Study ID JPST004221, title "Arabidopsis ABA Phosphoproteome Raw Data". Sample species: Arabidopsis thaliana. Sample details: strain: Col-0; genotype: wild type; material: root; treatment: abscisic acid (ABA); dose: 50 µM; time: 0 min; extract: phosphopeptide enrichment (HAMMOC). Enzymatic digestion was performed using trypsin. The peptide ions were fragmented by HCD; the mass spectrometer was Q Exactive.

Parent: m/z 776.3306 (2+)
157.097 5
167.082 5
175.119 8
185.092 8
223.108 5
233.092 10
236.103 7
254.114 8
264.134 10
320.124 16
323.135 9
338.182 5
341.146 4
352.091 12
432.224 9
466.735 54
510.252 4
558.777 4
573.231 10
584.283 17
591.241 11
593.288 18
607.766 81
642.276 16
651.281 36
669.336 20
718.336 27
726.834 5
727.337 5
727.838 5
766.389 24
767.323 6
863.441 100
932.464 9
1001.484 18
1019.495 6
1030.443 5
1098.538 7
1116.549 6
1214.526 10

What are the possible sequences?
- YSSPSS(ph)PPPSFYR (0.99)

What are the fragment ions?
  863.441 y7
  607.766 y10++
  466.735 y8-H3PO4++
  651.281 y11++
  766.389 y6
  669.336 y5
  642.276 y11-H2O++
  320.124 b3-H2O
  352.091 internal PSS(ph)
  591.241 b6-H3PO4
  1214.526 y10
  233.092 b2-H2O
  932.464 y8-H3PO4
  432.224 y7++
  175.119 y1
  185.092 internal SP
  767.323 precursor-H2O++
  1116.549 y10-H3PO4
  1019.495 y9-H3PO4
  338.182 y2
  157.097 internal SP-CO
  727.838 precursor-H3PO4++ isotope
  727.337 precursor-H3PO4++
  167.082 internal SP-H2O
  1030.443 y8
  223.108 a2
  510.252 y9-H3PO4++
  558.777 y10-H3PO4++

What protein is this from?
Uncharacterized protein (AXX17_At3g41190, A0A178VHX8), residues 49 to 61 (shared; other genes: 3).

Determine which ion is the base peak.
Peak at m/z 863.441, assigned y7: the last 7 residues (PPPSFYR), charge 1+.

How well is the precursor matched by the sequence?
Since the calculated m/z is 776.3294, the error works out to +1.5 ppm.

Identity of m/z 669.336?
The signal at m/z 669.336 corresponds to y5, namely the last 5 residues (PSFYR), charge 1+.